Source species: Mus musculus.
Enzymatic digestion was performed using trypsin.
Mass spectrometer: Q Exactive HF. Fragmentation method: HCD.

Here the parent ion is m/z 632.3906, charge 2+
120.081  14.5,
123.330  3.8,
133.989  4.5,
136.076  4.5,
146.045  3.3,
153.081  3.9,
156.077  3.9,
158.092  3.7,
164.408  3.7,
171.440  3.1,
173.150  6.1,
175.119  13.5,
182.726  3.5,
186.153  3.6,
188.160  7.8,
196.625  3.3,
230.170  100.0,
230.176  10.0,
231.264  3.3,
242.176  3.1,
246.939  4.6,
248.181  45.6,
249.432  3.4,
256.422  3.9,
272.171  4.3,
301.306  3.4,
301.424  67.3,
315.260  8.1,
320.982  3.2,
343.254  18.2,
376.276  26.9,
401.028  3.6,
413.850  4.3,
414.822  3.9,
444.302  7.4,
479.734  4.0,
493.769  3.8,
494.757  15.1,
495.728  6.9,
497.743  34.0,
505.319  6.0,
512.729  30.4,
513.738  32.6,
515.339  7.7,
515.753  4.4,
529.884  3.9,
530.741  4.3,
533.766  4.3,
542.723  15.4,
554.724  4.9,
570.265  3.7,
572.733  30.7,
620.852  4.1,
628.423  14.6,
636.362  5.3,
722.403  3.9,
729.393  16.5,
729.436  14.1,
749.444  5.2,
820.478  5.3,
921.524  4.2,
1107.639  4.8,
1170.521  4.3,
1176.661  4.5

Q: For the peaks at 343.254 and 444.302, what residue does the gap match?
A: Taking the difference yields 101.048, in agreement with threonine (T), residue mass 101.048.

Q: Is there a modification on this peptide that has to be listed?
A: Yes, it carries a TMT 6/10/11-plex tag on the N-terminus and a TMT 6/10/11-plex tag on K7.

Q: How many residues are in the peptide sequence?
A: Residues: 7.

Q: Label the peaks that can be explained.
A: {"376.276": "y(1) +K[+229.1629]", "505.319": "y(2) +E", "636.362": "y(3) +M", "749.444": "y(4) +I", "820.478": "y(5) +A", "921.524": "y(6) +T", "343.254": "b(1) +[+229.1629]-L", "444.302": "b(2) +T", "515.339": "b(3) +A", "628.423": "b(4) +I", "315.260": "a(1)", "230.170": "tag ion"}

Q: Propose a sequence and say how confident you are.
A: {"[+229.1629]-LTAIMEK[+229.1629]": "99%"}

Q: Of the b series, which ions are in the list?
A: b1, b2, b3 and b4.

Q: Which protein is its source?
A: StAR-related lipid transfer protein 13 (Stard13, Q923Q2), residues 624 to 630.

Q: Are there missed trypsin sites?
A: No, none.